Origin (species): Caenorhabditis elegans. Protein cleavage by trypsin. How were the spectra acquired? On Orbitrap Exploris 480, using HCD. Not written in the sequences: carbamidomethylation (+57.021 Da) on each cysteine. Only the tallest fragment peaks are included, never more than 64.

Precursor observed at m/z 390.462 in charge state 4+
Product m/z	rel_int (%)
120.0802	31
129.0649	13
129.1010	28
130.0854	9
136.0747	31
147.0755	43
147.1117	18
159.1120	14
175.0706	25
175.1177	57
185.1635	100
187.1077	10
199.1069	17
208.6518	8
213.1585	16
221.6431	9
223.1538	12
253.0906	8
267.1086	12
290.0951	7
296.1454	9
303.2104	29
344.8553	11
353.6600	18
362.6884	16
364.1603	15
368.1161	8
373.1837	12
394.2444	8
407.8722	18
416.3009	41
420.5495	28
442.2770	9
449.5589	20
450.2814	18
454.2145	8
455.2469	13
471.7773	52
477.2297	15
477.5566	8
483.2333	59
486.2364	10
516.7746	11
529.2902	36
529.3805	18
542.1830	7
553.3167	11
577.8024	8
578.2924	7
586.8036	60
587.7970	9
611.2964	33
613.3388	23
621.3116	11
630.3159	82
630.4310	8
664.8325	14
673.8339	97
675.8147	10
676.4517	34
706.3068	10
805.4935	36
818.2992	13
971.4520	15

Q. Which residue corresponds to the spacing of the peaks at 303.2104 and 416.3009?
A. The observed gap, 113.0905, agrees with the residue mass of leucine or isoleucine (L/I), 113.0841.

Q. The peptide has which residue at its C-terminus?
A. Arginine (R).

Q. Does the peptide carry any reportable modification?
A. No.

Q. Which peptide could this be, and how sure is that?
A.
- LVSSDDHEFIIKR (0.99)

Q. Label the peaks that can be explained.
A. F immonium at 120.0802; SS-CO internal at 147.0755; VS-CO internal at 159.1120; SS internal at 175.0706; y1 at 175.1177; a2 at 185.1635; VS internal at 187.1077; y3++ at 208.6518; b2 at 213.1585; DH internal at 253.0906; HE internal at 267.1086; SSD internal at 290.0951; y2 at 303.2104; DDH internal at 368.1161; y6-H2O++ at 394.2444; y3 at 416.3009; y10+++ at 420.5495; y11+++ at 449.5589; y7++ at 471.7773; y8++ at 529.2902; y4 at 529.3805; y9-H2O++ at 577.8024; y9-NH3++ at 578.2924; y9++ at 586.8036; y10-H2O++ at 621.3116; y10++ at 630.3159; y11-H2O++ at 664.8325; y11++ at 673.8339; y5 at 676.4517; y6 at 805.4935

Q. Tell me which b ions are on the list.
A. b2.

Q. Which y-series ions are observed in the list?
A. y1, y2, y3, y4, y5, y6, y7, y8, y9, y10 and y11.

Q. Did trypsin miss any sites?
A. Missed after K12; count 1.

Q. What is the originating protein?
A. Elongin-C (elc-1, Q9BKS1), residues 33 to 45.